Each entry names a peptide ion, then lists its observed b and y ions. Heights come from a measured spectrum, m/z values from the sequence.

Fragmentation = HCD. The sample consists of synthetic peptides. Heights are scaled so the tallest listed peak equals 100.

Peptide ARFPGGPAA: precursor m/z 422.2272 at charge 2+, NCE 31
228.146  4 b(2)
258.145  5 y(3)
293.658  7 b(6)++
342.185  10 b(7)++
375.214  4 b(3)
529.288  3 b(5)
586.310  100 b(6)
754.399  5 b(8)

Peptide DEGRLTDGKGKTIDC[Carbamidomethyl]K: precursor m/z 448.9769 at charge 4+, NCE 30
147.113  4 y(1)
229.603  1 b(4)++
245.077  13 b(2)
268.131  1 y(4)++
286.145  1 b(5)++
307.143  31 y(2)
317.176  1 y(8)+++
318.655  2 y(5)++
336.183  33 y(9)+++
336.669  1 b(6)++
374.525  2 y(10)+++
382.702  1 y(6)++
394.183  1 b(7)++
408.208  2 y(11)+++
411.213  9 y(7)++
420.218  5 b(12)+++
422.170  10 y(3)
445.903  1 y(12)+++
457.912  1 b(13)+++
458.199  3 b(4)
475.260  2 y(8)++
496.255  4 b(14)+++
497.936  1 y(13)+++
503.771  15 y(9)++
516.944  100 y(14)+++
535.254  6 y(4)
549.598  1 b(15)+++
559.958  14 y(15)+++
561.285  11 y(10)++
571.283  2 b(5)
579.299  4 b(11)++
611.808  4 y(11)++
629.823  1 b(12)++
636.302  5 y(5)
668.350  1 y(12)++
672.331  3 b(6)
686.365  3 b(13)++
764.397  1 y(6)
787.358  8 b(7)
821.419  2 y(7)
844.380  1 b(8)

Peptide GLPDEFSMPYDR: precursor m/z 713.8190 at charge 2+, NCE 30
171.113  4 b(2)
175.119  20 y(1)
290.146  2 y(2)
453.209  2 y(3)
512.235  2 b(5)
550.262  81 y(4)
628.766  100 y(10)++
681.302  29 y(5)
768.334  78 y(6)
915.403  61 y(7)
1044.446  40 y(8)
1159.472  46 y(9)
1256.525  26 y(10)

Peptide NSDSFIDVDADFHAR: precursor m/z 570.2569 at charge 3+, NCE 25
175.119  5 y(1)
202.082  53 b(2)
246.156  11 y(2)
265.645  6 y(4)++
317.109  13 b(3)
323.159  2 y(5)++
358.677  15 y(6)++
383.215  10 y(3)
404.141  11 b(4)
416.191  13 y(7)++
465.725  24 y(8)++
523.239  71 y(9)++
530.283  16 y(4)
551.210  4 b(5)
579.781  100 y(10)++
645.310  19 y(5)
653.315  52 y(11)++
664.294  3 b(6)
696.831  62 y(12)++
716.347  26 y(6)
754.344  85 y(13)++
779.321  5 b(7)
797.860  39 y(14)++
831.374  56 y(7)
930.443  21 y(8)
1045.470  44 y(9)
1158.554  9 y(10)

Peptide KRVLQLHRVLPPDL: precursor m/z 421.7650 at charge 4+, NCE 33
132.102  64 y(1)
247.129  6 y(2)
249.182  1 b(4)++
285.203  1 b(2)
313.211  2 b(5)++
344.182  2 y(3)
344.558  18 b(8)+++
369.753  1 b(6)++
377.580  28 b(9)+++
415.275  92 b(10)+++
438.282  5 b(7)++
441.234  2 y(4)
447.626  24 b(11)+++
479.977  1 b(12)+++
516.333  26 b(8)++
518.319  7 b(13)+++
565.867  34 b(9)++
622.409  100 b(10)++
625.414  3 b(5)
670.935  2 b(11)++
700.425  1 y(12)++
738.498  1 b(6)

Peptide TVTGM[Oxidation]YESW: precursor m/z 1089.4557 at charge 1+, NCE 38
201.123  100 b(2)
205.097  44 y(1)
292.129  63 y(2)
302.171  20 b(3)
359.193  42 b(4)
506.228  39 b(5)

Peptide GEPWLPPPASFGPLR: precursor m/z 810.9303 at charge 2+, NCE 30
175.119  1 y(1)
187.071  1 b(2)
422.737  1 y(8)++
442.277  1 y(4)
470.203  4 b(4)
471.264  6 y(9)++
519.790  19 y(10)++
576.332  1 y(11)++
583.287  18 b(5)
589.346  1 y(5)
676.378  1 y(6)
680.340  1 b(6)
717.898  1 y(13)++
844.468  3 y(8)
941.520  6 y(9)
1038.573  100 y(10)
1151.657  5 y(11)
1337.736  1 y(12)

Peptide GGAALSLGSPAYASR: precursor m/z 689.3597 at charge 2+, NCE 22
175.119  1 y(1)
186.087  3 b(3)
257.124  17 b(4)
262.151  4 y(2)
333.188  5 y(3)
370.208  27 b(5)
457.241  15 b(6)
461.243  1 y(9)++
496.251  6 y(4)
561.301  5 y(11)++
570.325  19 b(7)
596.820  2 y(12)++
627.346  8 b(8)
664.341  31 y(6)
714.378  9 b(9)
751.373  26 y(7)
808.395  100 y(8)
882.468  1 b(11)
921.479  30 y(9)
1008.511  65 y(10)
1045.531  2 b(12)
1116.568  2 b(13)
1121.595  10 y(11)

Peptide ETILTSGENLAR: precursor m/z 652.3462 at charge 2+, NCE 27
175.119  3 y(1)
231.098  13 b(2)
246.156  3 y(2)
344.182  19 b(3)
359.240  1 y(3)
373.693  1 y(7)++
424.217  2 y(8)++
457.266  5 b(4)
473.283  5 y(4)
480.759  2 y(9)++
537.301  2 y(10)++
558.313  2 b(5)
602.326  4 y(5)
645.345  1 b(6)
659.347  25 y(6)
746.379  56 y(7)
831.409  1 b(8)
847.427  100 y(8)
960.511  50 y(9)
1058.536  1 b(10)
1073.595  10 y(10)